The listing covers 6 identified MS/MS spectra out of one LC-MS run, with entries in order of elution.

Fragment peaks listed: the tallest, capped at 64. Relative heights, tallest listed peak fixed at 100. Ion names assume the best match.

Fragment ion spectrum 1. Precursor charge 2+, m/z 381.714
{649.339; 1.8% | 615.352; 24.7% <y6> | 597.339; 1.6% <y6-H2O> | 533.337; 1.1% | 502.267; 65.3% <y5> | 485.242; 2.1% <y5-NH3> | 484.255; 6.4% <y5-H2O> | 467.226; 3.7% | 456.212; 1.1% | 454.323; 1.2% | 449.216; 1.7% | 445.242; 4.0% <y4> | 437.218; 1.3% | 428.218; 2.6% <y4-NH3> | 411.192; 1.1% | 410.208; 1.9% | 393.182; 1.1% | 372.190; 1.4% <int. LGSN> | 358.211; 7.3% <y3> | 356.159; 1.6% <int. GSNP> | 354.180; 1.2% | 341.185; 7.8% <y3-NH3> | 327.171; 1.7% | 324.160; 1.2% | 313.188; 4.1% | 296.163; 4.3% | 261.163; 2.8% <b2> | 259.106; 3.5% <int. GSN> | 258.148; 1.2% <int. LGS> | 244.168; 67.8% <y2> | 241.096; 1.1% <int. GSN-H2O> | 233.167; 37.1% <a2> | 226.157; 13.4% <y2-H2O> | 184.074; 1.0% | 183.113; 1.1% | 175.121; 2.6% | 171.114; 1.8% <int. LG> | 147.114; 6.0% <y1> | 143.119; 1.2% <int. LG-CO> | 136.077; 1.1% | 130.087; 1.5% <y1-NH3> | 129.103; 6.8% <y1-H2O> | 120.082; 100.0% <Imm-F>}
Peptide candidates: {"FLGSNPK": "near certain, 99%"}
Elemental formula: C35H55N9O10 | Observed mass: 761.413 Da | Residues whose order the peaks leave open: none

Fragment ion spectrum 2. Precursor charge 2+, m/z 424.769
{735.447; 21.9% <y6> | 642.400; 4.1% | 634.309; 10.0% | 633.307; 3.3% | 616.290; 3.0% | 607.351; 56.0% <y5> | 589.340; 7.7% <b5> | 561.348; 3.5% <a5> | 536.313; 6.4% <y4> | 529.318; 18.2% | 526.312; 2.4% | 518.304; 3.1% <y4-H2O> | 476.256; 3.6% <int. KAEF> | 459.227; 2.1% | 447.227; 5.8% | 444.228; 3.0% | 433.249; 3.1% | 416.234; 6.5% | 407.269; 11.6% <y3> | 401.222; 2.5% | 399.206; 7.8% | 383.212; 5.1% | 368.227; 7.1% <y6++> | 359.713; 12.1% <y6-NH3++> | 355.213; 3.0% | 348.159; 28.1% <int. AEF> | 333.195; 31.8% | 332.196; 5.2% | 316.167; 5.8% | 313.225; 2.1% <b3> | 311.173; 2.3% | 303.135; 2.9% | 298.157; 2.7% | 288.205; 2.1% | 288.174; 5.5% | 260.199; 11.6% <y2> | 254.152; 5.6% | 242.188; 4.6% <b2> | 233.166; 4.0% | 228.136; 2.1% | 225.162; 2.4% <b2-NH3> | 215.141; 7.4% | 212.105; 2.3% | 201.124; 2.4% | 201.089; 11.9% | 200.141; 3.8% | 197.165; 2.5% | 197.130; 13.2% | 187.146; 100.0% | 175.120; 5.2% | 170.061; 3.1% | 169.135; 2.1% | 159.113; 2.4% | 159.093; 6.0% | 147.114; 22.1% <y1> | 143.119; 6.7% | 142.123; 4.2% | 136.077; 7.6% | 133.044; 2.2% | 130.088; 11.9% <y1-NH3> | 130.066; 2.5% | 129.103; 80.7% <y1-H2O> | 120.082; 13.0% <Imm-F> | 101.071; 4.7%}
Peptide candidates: {"LKAEFLK": "near certain, 99%"}
Elemental formula: C41H69N9O10 | Observed mass: 847.523 Da | Residues whose order the peaks leave open: none

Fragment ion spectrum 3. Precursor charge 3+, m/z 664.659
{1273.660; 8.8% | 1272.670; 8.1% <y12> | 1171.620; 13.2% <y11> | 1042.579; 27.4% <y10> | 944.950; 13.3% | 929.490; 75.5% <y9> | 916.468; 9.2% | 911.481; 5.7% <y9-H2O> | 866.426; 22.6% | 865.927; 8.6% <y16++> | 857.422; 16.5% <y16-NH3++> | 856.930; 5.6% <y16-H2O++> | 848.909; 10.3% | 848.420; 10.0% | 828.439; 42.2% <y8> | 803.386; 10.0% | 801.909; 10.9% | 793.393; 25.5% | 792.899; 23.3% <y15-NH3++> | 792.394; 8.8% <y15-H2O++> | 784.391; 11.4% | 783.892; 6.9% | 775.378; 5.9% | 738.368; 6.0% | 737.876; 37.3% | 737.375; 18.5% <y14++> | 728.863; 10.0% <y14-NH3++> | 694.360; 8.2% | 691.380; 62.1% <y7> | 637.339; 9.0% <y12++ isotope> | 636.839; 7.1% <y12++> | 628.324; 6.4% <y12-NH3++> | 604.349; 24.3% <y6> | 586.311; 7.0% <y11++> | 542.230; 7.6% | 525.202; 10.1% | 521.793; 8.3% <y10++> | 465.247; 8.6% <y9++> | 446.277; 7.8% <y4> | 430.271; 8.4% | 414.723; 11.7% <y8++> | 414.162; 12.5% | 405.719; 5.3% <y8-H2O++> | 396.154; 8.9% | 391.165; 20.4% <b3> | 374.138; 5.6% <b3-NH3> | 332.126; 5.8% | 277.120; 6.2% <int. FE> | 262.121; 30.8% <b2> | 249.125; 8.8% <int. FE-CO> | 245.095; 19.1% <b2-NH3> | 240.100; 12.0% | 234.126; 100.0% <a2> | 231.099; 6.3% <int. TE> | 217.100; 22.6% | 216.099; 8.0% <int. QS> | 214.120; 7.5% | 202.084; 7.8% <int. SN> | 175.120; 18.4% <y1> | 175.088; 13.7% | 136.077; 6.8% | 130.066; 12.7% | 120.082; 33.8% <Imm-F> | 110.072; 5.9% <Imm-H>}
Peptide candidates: {"NFEQSNTEITHSGTATVR": "near certain, 99%"}
Elemental formula: C82H130N26O32 | Observed mass: 1990.955 Da | Residues whose order the peaks leave open: N1-F2, S5-N6, G13-T14, A15-V17

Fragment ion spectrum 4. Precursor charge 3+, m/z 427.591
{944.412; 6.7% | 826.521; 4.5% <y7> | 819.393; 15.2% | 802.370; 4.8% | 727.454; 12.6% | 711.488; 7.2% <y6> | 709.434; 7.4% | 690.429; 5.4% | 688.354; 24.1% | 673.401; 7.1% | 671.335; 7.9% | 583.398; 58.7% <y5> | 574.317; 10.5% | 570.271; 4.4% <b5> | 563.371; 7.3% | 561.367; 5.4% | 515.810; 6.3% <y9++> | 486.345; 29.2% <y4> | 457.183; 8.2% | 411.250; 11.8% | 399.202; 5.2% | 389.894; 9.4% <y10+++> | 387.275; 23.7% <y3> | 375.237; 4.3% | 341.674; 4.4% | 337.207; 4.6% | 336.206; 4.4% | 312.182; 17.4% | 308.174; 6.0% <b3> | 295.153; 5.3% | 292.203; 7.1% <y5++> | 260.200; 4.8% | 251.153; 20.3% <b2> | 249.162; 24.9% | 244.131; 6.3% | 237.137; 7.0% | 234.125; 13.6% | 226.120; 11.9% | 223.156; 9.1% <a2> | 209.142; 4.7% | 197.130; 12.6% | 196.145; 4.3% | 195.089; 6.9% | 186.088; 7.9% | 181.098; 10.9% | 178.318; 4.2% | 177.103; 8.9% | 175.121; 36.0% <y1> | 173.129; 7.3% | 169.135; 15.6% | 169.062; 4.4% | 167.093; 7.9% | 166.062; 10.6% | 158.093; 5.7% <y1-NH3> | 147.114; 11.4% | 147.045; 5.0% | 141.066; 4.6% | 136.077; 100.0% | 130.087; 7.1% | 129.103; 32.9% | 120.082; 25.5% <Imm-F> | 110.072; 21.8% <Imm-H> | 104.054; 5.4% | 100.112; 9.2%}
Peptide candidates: {"LHGFDKPVIVR": "near certain, 99%"}
Elemental formula: C60H97N17O14 | Observed mass: 1279.751 Da | Residues whose order the peaks leave open: I9-V10

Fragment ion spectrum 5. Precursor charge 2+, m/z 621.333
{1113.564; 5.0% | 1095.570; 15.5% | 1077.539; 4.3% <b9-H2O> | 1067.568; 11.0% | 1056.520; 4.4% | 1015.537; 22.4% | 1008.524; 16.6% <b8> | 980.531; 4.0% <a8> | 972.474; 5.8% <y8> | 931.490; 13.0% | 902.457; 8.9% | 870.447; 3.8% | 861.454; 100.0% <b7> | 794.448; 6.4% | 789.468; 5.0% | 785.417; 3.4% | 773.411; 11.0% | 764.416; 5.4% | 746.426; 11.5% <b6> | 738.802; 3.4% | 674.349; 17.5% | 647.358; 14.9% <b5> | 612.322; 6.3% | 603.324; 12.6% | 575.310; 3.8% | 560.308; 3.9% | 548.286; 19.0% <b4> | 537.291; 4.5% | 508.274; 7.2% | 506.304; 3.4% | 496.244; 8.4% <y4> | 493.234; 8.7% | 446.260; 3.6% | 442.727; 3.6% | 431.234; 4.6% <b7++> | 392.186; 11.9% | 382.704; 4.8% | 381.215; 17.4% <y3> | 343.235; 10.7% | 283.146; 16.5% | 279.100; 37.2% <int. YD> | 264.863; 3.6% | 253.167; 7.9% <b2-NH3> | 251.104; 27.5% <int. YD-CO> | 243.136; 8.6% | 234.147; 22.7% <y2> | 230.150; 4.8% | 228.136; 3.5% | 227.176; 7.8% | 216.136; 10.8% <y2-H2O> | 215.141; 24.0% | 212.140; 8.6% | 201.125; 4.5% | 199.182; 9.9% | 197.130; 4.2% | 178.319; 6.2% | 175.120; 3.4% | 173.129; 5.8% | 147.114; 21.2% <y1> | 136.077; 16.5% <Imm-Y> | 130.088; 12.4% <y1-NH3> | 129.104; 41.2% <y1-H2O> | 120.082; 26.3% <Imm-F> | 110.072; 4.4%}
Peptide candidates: {"LRYDVVDFSK": "near certain, 99%"}
Elemental formula: C57H88N14O17 | Observed mass: 1240.651 Da | Residues whose order the peaks leave open: L1-R2, Y3-D4

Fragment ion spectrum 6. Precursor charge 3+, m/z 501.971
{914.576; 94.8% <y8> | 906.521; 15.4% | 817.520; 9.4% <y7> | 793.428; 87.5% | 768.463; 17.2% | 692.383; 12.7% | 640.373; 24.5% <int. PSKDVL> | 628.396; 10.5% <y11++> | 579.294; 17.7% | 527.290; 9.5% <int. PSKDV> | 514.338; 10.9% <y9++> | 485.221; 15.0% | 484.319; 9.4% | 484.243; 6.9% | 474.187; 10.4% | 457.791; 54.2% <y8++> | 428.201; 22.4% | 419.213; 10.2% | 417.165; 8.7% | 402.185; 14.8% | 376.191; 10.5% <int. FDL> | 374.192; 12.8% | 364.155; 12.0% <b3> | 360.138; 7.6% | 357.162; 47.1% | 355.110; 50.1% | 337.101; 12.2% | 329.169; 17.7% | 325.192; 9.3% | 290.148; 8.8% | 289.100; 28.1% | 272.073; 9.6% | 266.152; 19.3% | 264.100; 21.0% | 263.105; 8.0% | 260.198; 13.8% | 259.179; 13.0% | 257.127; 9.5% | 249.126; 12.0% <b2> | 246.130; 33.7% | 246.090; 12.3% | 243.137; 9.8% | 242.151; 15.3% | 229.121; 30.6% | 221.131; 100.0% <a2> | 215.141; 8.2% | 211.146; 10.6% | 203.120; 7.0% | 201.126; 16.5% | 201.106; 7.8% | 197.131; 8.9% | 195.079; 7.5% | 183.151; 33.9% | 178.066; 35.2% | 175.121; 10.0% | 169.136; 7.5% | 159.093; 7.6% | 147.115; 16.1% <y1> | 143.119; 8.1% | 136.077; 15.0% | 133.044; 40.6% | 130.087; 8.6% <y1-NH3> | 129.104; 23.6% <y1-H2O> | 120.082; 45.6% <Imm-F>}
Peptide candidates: {"TFDLIPSKDVLKK": "near certain, 99%"}
Elemental formula: C70H118N16O20 | Observed mass: 1502.891 Da | Residues whose order the peaks leave open: T1-F2, S7-K12

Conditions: Digestion of the proteins employed trypsin. Fragmentation was carried out by HCD, with Orbitrap Fusion Lumos as the instrument.